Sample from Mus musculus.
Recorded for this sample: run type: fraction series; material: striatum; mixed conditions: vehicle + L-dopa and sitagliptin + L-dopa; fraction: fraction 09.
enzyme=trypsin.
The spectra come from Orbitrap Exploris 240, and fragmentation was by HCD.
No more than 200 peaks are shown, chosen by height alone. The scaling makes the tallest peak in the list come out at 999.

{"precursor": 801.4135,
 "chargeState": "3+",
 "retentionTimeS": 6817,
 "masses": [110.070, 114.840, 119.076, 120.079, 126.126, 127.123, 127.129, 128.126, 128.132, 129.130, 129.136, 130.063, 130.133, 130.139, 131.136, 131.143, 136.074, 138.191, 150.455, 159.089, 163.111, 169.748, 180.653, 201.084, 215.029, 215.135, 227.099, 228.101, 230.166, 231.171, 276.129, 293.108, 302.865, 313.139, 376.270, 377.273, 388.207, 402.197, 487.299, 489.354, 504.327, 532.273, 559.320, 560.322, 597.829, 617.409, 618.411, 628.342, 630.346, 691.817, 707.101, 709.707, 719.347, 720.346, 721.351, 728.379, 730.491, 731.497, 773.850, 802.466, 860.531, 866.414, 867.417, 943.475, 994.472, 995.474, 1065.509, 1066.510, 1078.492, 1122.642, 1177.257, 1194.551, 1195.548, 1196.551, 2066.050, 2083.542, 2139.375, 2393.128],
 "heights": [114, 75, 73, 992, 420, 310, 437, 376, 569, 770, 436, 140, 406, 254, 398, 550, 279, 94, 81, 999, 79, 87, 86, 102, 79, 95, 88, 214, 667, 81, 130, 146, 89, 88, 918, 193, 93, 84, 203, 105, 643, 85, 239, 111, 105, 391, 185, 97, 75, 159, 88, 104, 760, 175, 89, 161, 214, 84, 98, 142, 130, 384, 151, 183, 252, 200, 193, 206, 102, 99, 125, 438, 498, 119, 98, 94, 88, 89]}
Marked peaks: {"376.270": "y1", "504.327": "y2", "617.409": "y3", "730.491": "y4", "559.320": "b3", "719.347": "b4", "866.414": "b5", "994.472": "b6", "1065.509": "b7", "1194.551": "b8", "487.299": "y2-NH3", "201.084": "int AE", "276.129": "int FQ", "293.108": "int YE", "120.079": "immonium F", "136.074": "immonium Y", "159.089": "immonium W", "230.166": "tag ion", "126.126": "tag reporter", "127.123": "tag reporter", "127.129": "tag reporter", "128.126": "tag reporter", "128.132": "tag reporter", "129.130": "tag reporter", "129.136": "tag reporter", "130.133": "tag reporter", "130.139": "tag reporter", "131.136": "tag reporter", "131.143": "tag reporter", "231.171": "tag ion iso1", "377.273": "y1 iso1", "560.322": "b3 iso1", "618.411": "y3 iso1", "720.346": "b4 iso1", "721.351": "b4 iso2", "731.497": "y4 iso1", "867.417": "b5 iso1", "995.474": "b6 iso1", "1066.510": "b7 iso1", "1195.548": "b8 iso1", "1196.551": "b8 iso2"}
Top candidate: (tmt)-TLDC(cam)FQAEWYELIQK(tmt) (firm, 99%)
Modifications: a TMT 6/10/11-plex tag on the N-terminus, carbamidomethylation on C4 and a TMT 6/10/11-plex tag on K15
Elemental formula: C105[13C]8H170N22[15N]2O31S
Precursor error: -8.6 ppm
Explained intensity: 79%
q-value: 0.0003
Protein: Sperm-associated antigen 16 protein (Spag16, Q8K450)
Residues: 119-133
Protein's organism: Mus musculus
Residues whose order the peaks leave open: T1-D3, W9-E11